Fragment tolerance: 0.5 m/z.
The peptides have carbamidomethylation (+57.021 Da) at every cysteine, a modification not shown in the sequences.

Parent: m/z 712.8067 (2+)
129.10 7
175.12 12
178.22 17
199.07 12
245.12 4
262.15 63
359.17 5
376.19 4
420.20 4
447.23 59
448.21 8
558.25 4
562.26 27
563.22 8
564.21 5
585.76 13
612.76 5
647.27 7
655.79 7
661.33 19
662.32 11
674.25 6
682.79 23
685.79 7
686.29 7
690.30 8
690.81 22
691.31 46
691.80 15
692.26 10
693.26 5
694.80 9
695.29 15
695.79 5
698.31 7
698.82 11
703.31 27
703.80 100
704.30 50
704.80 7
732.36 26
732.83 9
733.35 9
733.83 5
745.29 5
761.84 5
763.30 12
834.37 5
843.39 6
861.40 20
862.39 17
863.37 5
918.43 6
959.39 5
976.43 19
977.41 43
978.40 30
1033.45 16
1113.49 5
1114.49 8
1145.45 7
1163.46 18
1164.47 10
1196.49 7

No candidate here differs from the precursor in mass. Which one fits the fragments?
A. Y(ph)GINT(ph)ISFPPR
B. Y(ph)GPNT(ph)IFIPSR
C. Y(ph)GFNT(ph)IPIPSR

C, which is Y(ph)GFNT(ph)IPIPSR.

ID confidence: 98%
Fragment annotation: 175.12 y1 +R, 262.15 y2 +S, 359.17 y3 +P, 977.41 y8, 562.26 b4, 1163.46 b9, 245.12 y2-NH3, 959.39 y8-H2O, 1145.45 b9-H2O, 420.20 a3, 703.80 precursor-H2O^2+, 563.22 b4 isotope, 978.40 y8 isotope, 1164.47 b9 isotope